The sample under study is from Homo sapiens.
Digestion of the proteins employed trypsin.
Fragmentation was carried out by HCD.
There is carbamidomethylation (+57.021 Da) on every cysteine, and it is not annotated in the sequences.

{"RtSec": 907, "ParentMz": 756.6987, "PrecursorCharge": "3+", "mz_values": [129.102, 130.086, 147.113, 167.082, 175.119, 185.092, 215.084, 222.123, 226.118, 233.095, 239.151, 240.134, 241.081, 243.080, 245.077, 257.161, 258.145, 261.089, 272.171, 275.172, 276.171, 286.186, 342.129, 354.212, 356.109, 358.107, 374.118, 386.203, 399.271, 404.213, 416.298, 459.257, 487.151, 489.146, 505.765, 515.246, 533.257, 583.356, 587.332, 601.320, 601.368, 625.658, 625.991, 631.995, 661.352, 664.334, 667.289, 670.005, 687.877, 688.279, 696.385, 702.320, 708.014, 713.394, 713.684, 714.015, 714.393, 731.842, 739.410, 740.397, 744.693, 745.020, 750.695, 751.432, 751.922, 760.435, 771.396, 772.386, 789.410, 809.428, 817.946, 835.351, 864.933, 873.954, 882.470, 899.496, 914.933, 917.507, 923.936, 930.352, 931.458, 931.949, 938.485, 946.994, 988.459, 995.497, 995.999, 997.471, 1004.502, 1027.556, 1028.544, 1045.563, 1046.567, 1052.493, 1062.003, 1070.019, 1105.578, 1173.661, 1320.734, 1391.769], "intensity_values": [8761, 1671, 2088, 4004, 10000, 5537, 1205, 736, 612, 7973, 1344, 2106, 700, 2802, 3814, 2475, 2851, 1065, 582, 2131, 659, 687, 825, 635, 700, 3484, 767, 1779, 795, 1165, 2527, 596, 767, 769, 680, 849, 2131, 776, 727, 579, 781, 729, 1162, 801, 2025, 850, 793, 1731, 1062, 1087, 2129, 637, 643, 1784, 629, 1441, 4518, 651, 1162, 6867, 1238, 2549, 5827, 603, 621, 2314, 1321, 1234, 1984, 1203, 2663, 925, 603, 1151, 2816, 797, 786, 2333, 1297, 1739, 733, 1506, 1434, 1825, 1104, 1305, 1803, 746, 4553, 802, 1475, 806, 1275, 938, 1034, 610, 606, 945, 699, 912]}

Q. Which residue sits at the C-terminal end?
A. K (lysine).

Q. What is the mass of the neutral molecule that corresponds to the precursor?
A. Result 2267.074 Da; calc: (m/z − 1.00728) × 3.

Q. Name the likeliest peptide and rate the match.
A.
1) EMDEEDKAFKQKQKEEQK | 0.99

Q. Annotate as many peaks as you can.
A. 129.10 y1-H2O; 130.09 y1-NH3; 147.11 y1; 233.10 a2; 243.08 b2-H2O; 245.08 int DE; 257.16 y2-H2O; 258.15 y2-NH3; 261.09 b2; 275.17 y2; 276.17 int FK; 356.11 int DEE-H2O; 358.11 b3-H2O; 374.12 int DEE; 386.20 y3-H2O; 404.21 y3; 459.26 y7++; 487.15 b4-H2O; 489.15 int DEED; 515.25 y4-H2O; 533.26 y4; 587.33 y9++; 661.35 y5; 667.29 b11-H2O++; 670.01 y16+++; 687.88 y11-NH3++; 696.39 y11++; 713.68 y17+++; 714.02 y17+++ isotope; 750.70 p-H2O+++; 751.43 y12-H2O++; 751.92 y12-NH3++; 760.44 y12++; 771.40 y6-H2O; 772.39 y6-NH3; 789.41 y6; 809.43 y13-NH3++; 817.95 y13++; 873.95 y14-NH3++; 882.47 y14++; 899.50 y7-H2O; 917.51 y7; 923.94 b15-H2O++; 930.35 b8-H2O; 938.49 y15-NH3++; 946.99 y15++; 988.46 b16-H2O++; 995.50 y16-H2O++; 996.00 y16-NH3++; 997.47 b16++; 1004.50 y16++; 1027.56 y8-H2O; 1028.54 y8-NH3; 1045.56 y8; 1052.49 b17-H2O++; 1070.02 y17++; 1173.66 y9; 1320.73 y10; 1391.77 y11